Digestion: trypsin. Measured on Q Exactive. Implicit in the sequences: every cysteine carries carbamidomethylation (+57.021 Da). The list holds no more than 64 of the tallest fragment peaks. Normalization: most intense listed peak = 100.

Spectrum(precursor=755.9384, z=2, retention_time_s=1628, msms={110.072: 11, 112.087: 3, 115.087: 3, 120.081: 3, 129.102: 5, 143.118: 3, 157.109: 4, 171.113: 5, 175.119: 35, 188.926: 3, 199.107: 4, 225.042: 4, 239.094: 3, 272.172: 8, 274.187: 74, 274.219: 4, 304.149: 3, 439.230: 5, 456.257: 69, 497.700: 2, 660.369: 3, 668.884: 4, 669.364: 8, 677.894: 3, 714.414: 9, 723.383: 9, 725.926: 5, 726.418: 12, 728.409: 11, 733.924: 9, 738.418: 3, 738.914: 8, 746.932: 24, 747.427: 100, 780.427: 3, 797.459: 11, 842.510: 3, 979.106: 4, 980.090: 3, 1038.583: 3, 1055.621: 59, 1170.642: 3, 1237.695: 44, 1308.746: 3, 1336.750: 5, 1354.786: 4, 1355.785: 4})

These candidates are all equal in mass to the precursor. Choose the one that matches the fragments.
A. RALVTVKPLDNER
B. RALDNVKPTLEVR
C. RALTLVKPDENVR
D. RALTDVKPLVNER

B - RALDNVKPTLEVR. Matched b and y fragment ions: 6 for A, 14 for B, 8 for C and 6 for D.

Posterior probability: 99%
Annotated peaks:
112.087: R-NH3 immonium
157.109: y1-H2O
171.113: internal PT-CO
175.119: y1
199.107: internal PT
274.187: y2
439.230: b4-NH3
456.257: b4
660.369: b12-NH3(2+)
668.884: b12(2+)
669.364: b6
677.894: y12(2+)
714.414: y6
746.932: precursor-H2O(2+)
747.427: precursor-NH3(2+)
780.427: b7-NH3
797.459: b7
842.510: y7
1038.583: y9-NH3
1055.621: y9
1170.642: y10
1237.695: b11
1336.750: b12
1354.786: y12
1355.785: y12 iso1